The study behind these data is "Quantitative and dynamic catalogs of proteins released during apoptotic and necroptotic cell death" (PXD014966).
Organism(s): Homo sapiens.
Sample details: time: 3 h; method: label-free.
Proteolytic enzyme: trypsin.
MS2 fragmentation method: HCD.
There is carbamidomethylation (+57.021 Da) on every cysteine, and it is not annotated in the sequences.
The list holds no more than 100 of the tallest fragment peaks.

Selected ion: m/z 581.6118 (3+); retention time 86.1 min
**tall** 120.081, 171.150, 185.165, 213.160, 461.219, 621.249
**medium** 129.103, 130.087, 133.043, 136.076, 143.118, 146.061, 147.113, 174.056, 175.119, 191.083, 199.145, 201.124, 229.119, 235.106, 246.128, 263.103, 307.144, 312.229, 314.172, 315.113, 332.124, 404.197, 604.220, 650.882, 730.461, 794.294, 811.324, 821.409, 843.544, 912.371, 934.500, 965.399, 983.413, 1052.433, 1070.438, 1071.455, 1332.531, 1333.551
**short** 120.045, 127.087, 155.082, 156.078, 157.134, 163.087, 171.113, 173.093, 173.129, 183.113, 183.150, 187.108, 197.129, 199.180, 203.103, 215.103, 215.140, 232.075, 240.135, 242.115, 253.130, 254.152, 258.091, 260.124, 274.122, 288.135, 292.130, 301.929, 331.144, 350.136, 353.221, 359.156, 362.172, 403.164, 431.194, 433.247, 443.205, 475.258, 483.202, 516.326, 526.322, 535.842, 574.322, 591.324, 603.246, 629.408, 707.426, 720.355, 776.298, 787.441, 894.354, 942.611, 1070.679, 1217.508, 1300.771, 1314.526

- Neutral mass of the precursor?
  1741.814 Da = 3 × (m/z − 1.00728).

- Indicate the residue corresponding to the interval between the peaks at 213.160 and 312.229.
  The interval measures 99.069 and matches valine (V), residue mass 99.068.

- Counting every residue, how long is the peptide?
  15 residues in total.

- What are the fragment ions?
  [(147.113, "y1 +K"), (307.144, "y2 +C"), (404.197, "y3 +P"), (461.219, "y4 +G"), (621.249, "y5 +C"), (811.324, "y6 +W[+3.9949]"), (912.371, "y7 +T"), (983.413, "y8 +A"), (1070.438, "y9 +S"), (1217.508, "y10 +F"), (1332.531, "y11 +D"), (213.160, "b2 +LV"), (312.229, "b3 +V"), (526.322, "b5 +VD"), (129.103, "y1-H2O"), (130.087, "y1-NH3"), (443.205, "y4-H2O"), (604.220, "y5-NH3"), (794.294, "y6-NH3"), (894.354, "y7-H2O"), (965.399, "y8-H2O"), (483.202, "y8-H2O(2+)"), (1052.433, "y9-H2O"), (1314.526, "y11-H2O"), (185.165, "a2"), (127.087, "int(GP-CO)"), (155.082, "int(GP)"), (171.150, "int(VV-CO)"), (173.093, "int(AT)"), (187.108, "int(VD-CO)"), (199.145, "int(VV)"), (215.103, "int(VD)"), (235.106, "int(FS)"), (242.115, "int(SAT-H2O)"), (258.091, "int(PC)"), (260.124, "int(SAT)"), (263.103, "int(DF)"), (292.130, "int(TW[+3.9949])"), (314.172, "int(VVD)"), (315.113, "int(CGP)"), (332.124, "int(DFS-H2O)"), (350.136, "int(DFS)"), (362.172, "int(VDF)"), (120.081, "Imm-F"), (133.043, "Imm-C(cam)")]

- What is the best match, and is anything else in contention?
  * LVVVDFSATW[+3.9949]CGPCK	good